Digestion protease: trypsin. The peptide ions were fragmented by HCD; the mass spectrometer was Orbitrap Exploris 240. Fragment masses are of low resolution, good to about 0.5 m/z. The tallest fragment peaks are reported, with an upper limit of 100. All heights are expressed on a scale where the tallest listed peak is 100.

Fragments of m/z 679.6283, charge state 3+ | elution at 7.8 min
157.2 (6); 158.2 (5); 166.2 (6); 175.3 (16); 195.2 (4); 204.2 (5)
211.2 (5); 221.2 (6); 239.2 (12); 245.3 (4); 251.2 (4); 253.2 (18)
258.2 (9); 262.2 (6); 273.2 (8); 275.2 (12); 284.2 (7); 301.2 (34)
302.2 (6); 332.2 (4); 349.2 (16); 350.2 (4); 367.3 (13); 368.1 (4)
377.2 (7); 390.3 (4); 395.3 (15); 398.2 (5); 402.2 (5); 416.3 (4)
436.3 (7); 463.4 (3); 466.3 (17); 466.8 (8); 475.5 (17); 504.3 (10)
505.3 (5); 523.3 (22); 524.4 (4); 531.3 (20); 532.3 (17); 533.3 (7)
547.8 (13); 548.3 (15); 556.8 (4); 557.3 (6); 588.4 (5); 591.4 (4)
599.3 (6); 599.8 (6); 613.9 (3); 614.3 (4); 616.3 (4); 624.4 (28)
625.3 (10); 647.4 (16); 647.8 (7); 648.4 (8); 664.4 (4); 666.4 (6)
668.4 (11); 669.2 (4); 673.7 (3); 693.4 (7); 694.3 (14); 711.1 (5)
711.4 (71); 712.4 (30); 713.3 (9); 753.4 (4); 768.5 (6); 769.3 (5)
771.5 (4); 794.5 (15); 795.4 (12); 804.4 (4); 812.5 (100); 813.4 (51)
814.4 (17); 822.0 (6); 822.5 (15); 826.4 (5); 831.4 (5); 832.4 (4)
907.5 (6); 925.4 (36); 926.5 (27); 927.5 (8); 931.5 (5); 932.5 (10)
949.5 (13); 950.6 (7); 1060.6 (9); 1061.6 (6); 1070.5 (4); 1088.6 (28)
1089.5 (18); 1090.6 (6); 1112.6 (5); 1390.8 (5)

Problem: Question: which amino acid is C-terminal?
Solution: Arginine, R.

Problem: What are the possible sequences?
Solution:
- VGTHHDYDYHTSTSSSSR (99%)

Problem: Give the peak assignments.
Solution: {"y2": 262.2, "y3": 349.2, "y4": 436.3, "y5": 523.3, "y6": 624.4, "y7": 711.4, "y8": 812.5, "y9": 949.5, "y9^2+": 475.5, "y10": 1112.6, "y10^2+": 556.8, "y11^2+": 614.3, "y13^2+": 753.4, "y14^2+": 822.0, "b3": 258.2, "b4": 395.3, "b6": 647.4, "b8": 925.4, "b8^2+": 463.4, "b9": 1088.6, "y3-NH3": 332.2, "y7-H2O": 693.4, "y7-NH3": 694.3, "y8-H2O": 794.5, "y9-H2O": 931.5, "y10-H2O^2+": 547.8, "b4-H2O": 377.2, "b8-H2O": 907.5, "b9-H2O": 1070.5, "a4": 367.3, "a5": 504.3, "y1 or y3^2+": 175.3, "y9-H2O^2+ or b12-H2O^3+": 466.3, "y3 M+1": 350.2, "y5 M+1": 524.4, "y6 M+1": 625.3, "y7 M+1": 712.4, "y8 M+1": 813.4, "b8 M+1": 926.5, "y9 M+1": 950.6, "b9 M+1": 1089.5}

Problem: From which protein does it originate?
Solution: KH domain-containing, RNA-binding, signal transduction-associated protein 2 isoform X1 (408710, A0A7M7R558), residues 303 to 320.